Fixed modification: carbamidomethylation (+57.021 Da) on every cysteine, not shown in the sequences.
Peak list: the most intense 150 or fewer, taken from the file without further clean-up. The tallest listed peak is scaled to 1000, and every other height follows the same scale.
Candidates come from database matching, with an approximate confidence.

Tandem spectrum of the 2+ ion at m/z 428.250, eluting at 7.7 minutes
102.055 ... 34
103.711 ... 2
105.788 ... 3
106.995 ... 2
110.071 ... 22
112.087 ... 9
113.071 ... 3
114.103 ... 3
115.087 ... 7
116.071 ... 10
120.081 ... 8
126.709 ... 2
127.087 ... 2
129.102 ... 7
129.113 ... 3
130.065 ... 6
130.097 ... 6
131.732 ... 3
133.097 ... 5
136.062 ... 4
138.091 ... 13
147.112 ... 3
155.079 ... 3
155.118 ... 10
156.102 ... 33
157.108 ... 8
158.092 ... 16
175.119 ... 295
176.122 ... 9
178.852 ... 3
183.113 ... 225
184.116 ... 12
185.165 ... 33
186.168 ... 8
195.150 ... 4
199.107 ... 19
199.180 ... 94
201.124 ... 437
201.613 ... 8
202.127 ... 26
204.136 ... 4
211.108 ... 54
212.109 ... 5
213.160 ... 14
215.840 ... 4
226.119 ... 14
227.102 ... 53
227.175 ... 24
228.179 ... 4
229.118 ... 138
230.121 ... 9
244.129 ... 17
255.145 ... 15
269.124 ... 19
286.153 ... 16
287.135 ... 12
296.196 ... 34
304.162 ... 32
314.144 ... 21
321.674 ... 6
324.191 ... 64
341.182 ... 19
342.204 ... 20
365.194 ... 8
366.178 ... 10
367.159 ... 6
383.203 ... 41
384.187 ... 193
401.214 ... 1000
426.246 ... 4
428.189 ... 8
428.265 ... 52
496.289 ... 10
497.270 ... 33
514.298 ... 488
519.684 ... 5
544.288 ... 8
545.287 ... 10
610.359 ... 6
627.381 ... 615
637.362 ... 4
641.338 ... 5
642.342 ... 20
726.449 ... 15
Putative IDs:
1. EVIIPER (more likely than not)
2. EVILPER (less likely)
Neutral mass: 854.485 Da
Peaks accounted for (first sequence): 102.055 is a1, 112.087 is imm R-NH3, 129.113 is imm R, 157.108 is y1-H2O, 158.092 is y1-NH3, 175.119 is y1, 176.122 is y1 iso1, 185.165 is internal VI-CO, 186.168 is internal VI-CO iso1, 199.107 is internal PE-CO, 199.180 is internal II-CO, 201.124 is a2, 202.127 is a2 iso1, 211.108 is b2-H2O, 212.109 is b2-H2O iso1, 213.160 is internal VI, 227.102 is internal PE, 227.175 is internal II, 228.179 is internal II iso1, 229.118 is b2, 230.121 is b2 iso1, 286.153 is y2-H2O, 287.135 is y2-NH3, 304.162 is y2, 324.191 is b3-H2O, 342.204 is b3, 383.203 is y3-H2O, 384.187 is y3-NH3, 401.214 is y3, 496.289 is y4-H2O, 497.270 is y4-NH3, 514.298 is y4, 610.359 is y5-NH3, 627.381 is y5, 726.449 is y6

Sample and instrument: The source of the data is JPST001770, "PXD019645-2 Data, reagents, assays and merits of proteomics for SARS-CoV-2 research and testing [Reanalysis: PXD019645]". The study provides deep-scale proteomes of cell lines used in SARS-CoV-2 research (Calu-3, Caco-2, ACE2-transfected A549 and Vero E6) and follows proteome changes in Vero E6 cells on viral infection. It also builds spectral libraries for DIA and PRM assays of SARS-CoV-2 proteins. For digestion, trypsin was used. Note that the instrument was Orbitrap Fusion Lumos.